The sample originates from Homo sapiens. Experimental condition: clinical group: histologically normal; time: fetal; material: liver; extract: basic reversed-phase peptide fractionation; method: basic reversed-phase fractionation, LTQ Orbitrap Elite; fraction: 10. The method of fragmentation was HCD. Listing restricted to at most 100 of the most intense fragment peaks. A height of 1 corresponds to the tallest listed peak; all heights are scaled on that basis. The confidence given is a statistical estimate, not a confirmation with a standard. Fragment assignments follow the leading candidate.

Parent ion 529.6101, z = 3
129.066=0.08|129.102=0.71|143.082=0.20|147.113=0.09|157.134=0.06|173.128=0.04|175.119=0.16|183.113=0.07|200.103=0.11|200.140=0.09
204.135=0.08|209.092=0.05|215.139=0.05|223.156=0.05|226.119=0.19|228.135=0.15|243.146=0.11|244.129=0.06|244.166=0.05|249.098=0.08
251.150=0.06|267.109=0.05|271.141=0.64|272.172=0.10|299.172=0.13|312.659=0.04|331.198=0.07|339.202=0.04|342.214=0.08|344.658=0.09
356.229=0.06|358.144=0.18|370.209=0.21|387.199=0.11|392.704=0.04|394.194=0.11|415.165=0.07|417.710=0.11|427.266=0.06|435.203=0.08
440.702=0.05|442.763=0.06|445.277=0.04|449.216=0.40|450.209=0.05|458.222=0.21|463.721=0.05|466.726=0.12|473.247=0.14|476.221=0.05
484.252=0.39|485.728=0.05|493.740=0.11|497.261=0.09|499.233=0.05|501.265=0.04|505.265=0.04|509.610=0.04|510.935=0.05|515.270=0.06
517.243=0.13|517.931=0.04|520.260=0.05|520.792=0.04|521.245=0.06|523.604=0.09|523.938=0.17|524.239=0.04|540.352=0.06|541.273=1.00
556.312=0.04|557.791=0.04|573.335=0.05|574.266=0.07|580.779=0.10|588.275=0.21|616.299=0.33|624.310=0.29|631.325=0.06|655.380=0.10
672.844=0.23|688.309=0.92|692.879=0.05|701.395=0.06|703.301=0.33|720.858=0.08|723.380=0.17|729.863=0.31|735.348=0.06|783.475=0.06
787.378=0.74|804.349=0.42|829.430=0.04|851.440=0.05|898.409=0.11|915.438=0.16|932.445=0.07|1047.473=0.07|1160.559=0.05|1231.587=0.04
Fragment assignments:
- y1, 175.119
- y2, 272.172
- y4, 473.247
- y5, 588.275
- y6, 703.301
- y7, 804.349
- y8, 932.445
- y8++, 466.726
- y9, 1047.473
- y9++, 524.239
- y10, 1160.559
- y10++, 580.779
- y11, 1231.587
- y11++, 616.299
- y12++, 672.844
- y13++, 729.863
- b2, 243.146
- b3, 356.229
- b4, 427.266
- b5, 540.352
- b6, 655.380
- b7, 783.475
- b8++, 442.763
- b10++, 557.791
- y13-H2O++, 720.858
- b2-NH3, 226.119
- b3-NH3, 339.202
- parent-H2O+++, 523.604
- parent-NH3+++, 523.938
- NIA internal, 299.172
Assignment: KNIALDKTDDSNPR
Reliability: 99%
Calculated mass: 1585.8060 Da | Mass error: +1.6 ppm | Share of listed intensity explained: 29% | Bond coverage: 12 of 13 | Protein match: WD repeat-containing protein 70 (WDR70, Q9NW82) | Location: 590-603 | Species: Homo sapiens